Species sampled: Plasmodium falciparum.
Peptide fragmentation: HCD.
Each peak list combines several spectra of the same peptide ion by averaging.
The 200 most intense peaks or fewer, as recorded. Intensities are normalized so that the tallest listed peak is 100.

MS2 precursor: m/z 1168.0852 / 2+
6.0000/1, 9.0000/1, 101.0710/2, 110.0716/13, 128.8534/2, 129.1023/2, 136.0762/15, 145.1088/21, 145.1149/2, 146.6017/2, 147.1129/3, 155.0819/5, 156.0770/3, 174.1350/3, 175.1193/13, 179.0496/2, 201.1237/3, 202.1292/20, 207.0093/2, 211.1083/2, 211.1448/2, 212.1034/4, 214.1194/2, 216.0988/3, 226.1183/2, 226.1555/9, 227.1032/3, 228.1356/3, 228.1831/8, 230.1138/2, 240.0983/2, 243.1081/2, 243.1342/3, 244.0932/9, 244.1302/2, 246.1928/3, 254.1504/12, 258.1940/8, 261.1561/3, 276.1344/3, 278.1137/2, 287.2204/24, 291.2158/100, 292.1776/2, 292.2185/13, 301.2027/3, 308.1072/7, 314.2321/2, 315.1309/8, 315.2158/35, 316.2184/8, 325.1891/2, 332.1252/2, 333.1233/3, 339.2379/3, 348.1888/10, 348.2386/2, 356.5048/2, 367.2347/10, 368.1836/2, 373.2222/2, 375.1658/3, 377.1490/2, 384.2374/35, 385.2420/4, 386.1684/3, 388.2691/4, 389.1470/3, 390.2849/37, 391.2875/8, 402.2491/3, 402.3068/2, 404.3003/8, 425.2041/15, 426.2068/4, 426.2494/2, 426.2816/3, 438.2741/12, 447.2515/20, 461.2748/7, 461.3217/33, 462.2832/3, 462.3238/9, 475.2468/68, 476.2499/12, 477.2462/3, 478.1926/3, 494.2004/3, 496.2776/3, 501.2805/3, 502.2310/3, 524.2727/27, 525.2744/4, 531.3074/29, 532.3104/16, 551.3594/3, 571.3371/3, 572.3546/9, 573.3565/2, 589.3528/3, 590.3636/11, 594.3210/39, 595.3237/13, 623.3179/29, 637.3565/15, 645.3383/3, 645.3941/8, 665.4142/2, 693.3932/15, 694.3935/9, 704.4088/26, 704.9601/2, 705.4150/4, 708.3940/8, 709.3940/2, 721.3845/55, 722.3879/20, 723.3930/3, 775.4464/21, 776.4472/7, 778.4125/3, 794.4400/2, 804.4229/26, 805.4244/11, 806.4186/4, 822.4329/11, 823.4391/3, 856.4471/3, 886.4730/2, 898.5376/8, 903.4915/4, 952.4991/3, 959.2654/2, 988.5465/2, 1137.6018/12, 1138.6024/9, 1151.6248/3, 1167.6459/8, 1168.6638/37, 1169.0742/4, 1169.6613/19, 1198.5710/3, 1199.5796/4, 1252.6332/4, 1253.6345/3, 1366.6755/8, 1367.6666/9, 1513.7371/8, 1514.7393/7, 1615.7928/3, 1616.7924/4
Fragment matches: 101.07 (Imm-Q), 145.11 (whole tag), 174.14 (a1), 201.12 (int VT), 202.13 (b1), 216.10 (int NE-CO), 244.09 (int NE), 276.13 (int FQ), 287.22 (a2), 291.22 (y1), 292.22 (y1 M+1), 308.11 (int C[Carbamidomethyl]F), 315.13 (int ANE), 315.22 (b2), 316.22 (b2 M+1), 348.19 (int FVT), 377.15 (int FND), 386.17 (int ANEA), 390.28 (y2), 391.29 (y2 M+1), 447.25 (a3), 461.32 (y3), 462.32 (y3 M+1), 475.25 (b3), 476.25 (b3 M+1), 477.25 (b3 M+2), 478.19 (int TFND), 572.35 (y4-H2O), 573.36 (y4-H2O M+1), 590.36 (y4), 693.39 (a5), 694.39 (a5 M+1), 704.41 (y5), 705.42 (y5 M+1), 721.38 (b5), 722.39 (b5 M+1), 723.39 (b5 M+2), 775.45 (y6), 776.45 (y6 M+1), 794.44 (a6), 804.42 (b6-H2O), 805.42 (b6-H2O M+1), 806.42 (b6-H2O M+2), 822.43 (b6), 823.44 (b6 M+1), 886.47 (y7-NH3), 1137.60 (y9), 1138.60 (y9 M+1), 1198.57 (b9), 1199.58 (b9 M+1), 1252.63 (y10), 1253.63 (y10 M+1), 1366.68 (y11), 1367.67 (y11 M+1), 1513.74 (y12), 1514.74 (y12 M+1)
Peptide call: [iTRAQ4plex]-GIC[Carbamidomethyl]FVTFNDSFQANEAVK[iTRAQ4plex] (near certain, 99%)
Calculated mass: 2334.1558 Da; Cleavages seen: 14 of 17